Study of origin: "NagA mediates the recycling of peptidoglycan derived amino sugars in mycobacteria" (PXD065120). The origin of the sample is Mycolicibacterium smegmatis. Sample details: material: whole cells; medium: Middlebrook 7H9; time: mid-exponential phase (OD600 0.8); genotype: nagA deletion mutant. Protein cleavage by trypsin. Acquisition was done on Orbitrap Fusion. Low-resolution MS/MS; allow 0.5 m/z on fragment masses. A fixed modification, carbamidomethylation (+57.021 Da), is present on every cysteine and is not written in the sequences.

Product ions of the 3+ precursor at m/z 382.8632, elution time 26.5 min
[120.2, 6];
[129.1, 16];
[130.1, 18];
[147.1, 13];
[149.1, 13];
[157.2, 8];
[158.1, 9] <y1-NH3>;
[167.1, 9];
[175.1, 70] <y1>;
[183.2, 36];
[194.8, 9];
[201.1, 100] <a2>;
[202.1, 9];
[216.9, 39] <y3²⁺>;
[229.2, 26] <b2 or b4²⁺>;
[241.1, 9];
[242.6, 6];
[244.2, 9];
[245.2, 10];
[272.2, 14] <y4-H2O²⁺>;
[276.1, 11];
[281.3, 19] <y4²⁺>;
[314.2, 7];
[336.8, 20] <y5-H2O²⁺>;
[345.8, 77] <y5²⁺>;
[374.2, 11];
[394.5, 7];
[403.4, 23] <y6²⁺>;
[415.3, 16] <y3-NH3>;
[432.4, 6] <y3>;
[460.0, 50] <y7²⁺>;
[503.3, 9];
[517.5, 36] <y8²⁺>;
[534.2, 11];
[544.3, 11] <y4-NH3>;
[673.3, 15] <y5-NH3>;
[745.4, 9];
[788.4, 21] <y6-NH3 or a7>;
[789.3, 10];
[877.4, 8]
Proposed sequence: LDLDEETRR
Assignment confidence: 99%
Close rivals: none in contention
PTMs: none
Formula: C46H79N15O19
Calculated monoisotopic mass: 1145.5677 Da
Precursor error: +0.1 ppm
Intensity explained: 68%
Protein's organism: Mycolicibacterium smegmatis
Observed mass: 1145.568 Da
Order not shown by the fragments: T7-R8